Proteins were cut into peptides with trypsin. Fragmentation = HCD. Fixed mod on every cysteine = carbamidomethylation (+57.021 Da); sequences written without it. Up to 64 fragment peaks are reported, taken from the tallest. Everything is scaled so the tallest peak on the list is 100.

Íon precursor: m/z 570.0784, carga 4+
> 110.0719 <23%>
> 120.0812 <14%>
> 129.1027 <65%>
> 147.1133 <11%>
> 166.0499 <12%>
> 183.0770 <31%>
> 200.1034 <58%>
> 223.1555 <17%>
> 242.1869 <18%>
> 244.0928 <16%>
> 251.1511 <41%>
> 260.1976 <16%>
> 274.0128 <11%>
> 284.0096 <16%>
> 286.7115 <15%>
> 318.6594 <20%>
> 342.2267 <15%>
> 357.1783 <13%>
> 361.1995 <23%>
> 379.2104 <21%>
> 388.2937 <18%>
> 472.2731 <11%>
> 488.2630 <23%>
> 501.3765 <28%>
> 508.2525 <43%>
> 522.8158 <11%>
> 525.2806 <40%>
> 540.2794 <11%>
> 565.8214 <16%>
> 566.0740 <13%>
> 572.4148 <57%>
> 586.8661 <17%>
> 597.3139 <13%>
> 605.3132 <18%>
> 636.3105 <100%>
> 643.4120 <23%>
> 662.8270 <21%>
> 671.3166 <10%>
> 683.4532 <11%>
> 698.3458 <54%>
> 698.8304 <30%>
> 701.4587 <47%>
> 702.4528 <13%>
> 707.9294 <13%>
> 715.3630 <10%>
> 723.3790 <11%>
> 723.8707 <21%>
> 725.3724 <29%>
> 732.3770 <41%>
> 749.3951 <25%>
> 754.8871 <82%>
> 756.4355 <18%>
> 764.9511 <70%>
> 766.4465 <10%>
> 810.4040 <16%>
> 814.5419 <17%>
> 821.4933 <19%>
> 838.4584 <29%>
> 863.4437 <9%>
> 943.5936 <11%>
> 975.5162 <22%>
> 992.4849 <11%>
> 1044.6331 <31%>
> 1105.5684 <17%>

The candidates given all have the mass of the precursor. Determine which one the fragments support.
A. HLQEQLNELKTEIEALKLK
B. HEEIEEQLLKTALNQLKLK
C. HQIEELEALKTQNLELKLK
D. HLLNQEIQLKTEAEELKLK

A = HLQEQLNELKTEIEALKLK. Tally of matched b and y ions: 26 for A, 4 for B, 6 for C and 5 for D.

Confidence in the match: secure
Ion assignments:
110.07 imm H
129.10 y1-H2O
147.11 y1
223.16 a2
242.19 y2-H2O
244.09 NE internal
251.15 b2
260.20 y2
286.71 y5^2
318.66 b5^2
342.23 y6-H2O^2
357.18 LNE internal
361.20 b3-H2O
379.21 b3
388.29 y3
501.38 y4
508.25 b4
522.82 y9^2
565.82 precursor-NH3^4
566.07 precursor-NH3^4+i
572.41 y5
586.87 y10^2
636.31 b5
643.41 y11^2
683.45 y6-H2O
701.46 y6
707.93 y12^2
723.38 b12-H2O^2
723.87 b12-NH3^2
732.38 b12^2
749.40 b6
756.44 y13-NH3^2
764.95 y13^2
814.54 y7
821.49 y14^2
863.44 b7
943.59 y8
992.48 b8
1044.63 y9
1105.57 b9